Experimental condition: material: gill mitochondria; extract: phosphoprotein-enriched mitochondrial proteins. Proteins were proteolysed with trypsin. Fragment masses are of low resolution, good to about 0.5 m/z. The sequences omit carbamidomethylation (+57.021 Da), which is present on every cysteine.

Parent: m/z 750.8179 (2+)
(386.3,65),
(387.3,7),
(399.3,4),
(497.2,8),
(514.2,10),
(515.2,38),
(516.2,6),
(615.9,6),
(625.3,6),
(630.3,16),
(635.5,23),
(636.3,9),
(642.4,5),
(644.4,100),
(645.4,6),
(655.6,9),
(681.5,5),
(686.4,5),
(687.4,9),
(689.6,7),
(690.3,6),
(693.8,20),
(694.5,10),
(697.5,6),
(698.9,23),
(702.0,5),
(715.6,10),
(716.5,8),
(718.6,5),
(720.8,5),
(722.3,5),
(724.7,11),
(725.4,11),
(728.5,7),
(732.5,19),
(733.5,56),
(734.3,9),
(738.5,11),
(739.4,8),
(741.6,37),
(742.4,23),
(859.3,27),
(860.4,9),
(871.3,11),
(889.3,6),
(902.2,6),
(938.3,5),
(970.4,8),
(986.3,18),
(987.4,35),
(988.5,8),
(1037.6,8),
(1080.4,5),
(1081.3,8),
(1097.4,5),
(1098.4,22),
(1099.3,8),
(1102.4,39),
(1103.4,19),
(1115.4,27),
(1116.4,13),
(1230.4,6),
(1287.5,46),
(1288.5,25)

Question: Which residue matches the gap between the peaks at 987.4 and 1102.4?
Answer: The spacing comes out at 115.0. That corresponds to aspartate (D), residue mass 115.0.

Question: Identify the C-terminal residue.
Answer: Residue: arginine (R).

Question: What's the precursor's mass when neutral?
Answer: By the relation M = (m/z − 1.00728) × 2, M is 1499.621 Da.

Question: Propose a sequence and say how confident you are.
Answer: NVGQDQNDDEPNR
Confidence: high

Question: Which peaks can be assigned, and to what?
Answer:
386.3: y3
387.3: y3 iso1
399.3: b4
514.2: b5
515.2: y4
516.2: y4 iso1
615.9: y10^2+
625.3: b6-17
630.3: y5
642.4: b6
644.4: y11^2+
693.8: y12^2+
741.6: precursor-18^2+
859.3: y7
860.4: y7 iso1
871.3: b8
970.4: y8-17
986.3: b9
987.4: y8
988.5: y8 iso1
1097.4: b10-18
1098.4: b10-17
1099.3: b10-17 iso1
1102.4: y9
1103.4: y9 iso1
1115.4: b10
1116.4: b10 iso1
1230.4: y10
1287.5: y11
1288.5: y11 iso1

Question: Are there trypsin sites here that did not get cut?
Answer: No.

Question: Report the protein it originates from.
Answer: Caspase-14 (CGI_10028796, K1QIZ6), residues 378 to 390; number of other genes with the same peptide: 1.

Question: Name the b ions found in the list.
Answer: b4, b5, b6, b8, b9 and b10.

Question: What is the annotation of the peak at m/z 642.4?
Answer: Peak at m/z 642.4, assigned b6: the first 6 residues (NVGQDQ), charge 1+.